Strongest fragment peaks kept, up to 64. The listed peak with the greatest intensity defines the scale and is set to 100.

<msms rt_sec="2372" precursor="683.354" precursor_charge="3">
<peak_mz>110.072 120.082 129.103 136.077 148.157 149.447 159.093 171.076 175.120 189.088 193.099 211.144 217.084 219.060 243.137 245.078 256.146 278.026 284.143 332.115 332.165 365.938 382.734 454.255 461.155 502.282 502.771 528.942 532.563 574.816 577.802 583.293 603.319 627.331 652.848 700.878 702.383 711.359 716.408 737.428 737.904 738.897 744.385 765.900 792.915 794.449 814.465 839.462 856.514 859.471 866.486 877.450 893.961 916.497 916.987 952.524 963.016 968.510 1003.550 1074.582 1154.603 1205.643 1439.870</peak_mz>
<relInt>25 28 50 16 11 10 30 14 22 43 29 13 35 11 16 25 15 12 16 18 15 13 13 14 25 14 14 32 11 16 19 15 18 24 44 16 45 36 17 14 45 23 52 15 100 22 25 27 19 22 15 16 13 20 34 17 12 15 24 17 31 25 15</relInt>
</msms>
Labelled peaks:
m/z 110.072: immonium H
m/z 175.120: y(1)+
m/z 189.088: a(2)+
m/z 217.084: b(2)+
m/z 332.115: b(3)+
m/z 461.155: b(4)+
m/z 502.282: y(9)++
m/z 603.319: y(11)++
m/z 652.848: y(12)++
m/z 702.383: y(13)++
m/z 737.428: y(7)+
m/z 737.904: y(14)++
m/z 794.449: y(15)++
m/z 866.486: y(8)+
m/z 916.497: y(17)++
m/z 1003.550: y(9)+
m/z 1074.582: y(10)+
m/z 1205.643: y(11)+
Leading candidate: SEDELAVVMAHEVAHALAR
Assignment confidence: 99%
Other candidates: none found
PTMs: none
Formula: C87H142N26O29S
Calculated monoisotopic mass: 2047.0157 Da
Cleavages seen: 12 of 18
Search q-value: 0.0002
From protein: Peptidase M48 family protein (C3Y92_09220, A0A4P6HJK5)
Position in protein: 114-132
Neutral mass: 2047.040 Da
Residues the ladder does not order: S1-E2, V13-A18

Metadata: Enzymatic digestion was performed using trypsin. MS2 spectra: HCD, acquired on Orbitrap Exploris 480.